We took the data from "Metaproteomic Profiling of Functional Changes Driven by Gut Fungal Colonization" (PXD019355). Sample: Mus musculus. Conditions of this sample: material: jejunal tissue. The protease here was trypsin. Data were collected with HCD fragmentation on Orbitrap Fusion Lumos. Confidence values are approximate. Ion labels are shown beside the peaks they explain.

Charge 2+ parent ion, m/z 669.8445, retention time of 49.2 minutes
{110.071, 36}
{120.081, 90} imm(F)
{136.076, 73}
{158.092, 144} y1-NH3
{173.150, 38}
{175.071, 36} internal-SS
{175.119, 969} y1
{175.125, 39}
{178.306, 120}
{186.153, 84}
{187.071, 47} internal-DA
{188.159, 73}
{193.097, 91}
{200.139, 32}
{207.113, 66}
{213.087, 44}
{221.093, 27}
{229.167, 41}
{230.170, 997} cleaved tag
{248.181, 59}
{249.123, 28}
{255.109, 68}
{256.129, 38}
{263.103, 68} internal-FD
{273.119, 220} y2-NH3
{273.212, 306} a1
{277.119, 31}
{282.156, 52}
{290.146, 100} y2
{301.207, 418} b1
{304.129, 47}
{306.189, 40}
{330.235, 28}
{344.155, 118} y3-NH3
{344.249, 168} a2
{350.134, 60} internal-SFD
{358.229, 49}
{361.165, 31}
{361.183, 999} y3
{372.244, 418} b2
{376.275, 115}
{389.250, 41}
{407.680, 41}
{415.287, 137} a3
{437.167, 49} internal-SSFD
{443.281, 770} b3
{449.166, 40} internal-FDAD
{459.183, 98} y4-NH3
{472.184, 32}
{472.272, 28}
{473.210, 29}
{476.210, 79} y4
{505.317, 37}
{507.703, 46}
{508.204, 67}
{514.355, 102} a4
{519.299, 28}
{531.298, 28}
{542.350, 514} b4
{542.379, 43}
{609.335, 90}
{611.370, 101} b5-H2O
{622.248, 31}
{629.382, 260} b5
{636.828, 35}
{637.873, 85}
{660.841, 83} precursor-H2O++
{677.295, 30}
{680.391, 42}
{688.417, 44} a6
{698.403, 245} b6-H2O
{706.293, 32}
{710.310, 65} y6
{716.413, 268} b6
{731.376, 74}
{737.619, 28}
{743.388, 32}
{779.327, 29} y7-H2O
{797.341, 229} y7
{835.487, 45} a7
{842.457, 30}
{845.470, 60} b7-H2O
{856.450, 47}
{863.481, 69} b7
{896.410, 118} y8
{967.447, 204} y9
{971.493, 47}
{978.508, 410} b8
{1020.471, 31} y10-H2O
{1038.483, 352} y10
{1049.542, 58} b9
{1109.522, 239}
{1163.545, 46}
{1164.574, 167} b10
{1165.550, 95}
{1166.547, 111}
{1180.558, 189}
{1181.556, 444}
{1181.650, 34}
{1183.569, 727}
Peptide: [TMT6plex]-AAAVSSFDADR [very high]
Modified residues: a TMT 6/10/11-plex tag on the N-terminus
Formula: C54[13C]4H92N15[15N]O20
Monoisotopic mass: 1337.6778 Da
Bond coverage: 10 of 10
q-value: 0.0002
Species: Mus musculus
Order not fixed by the main ion series: none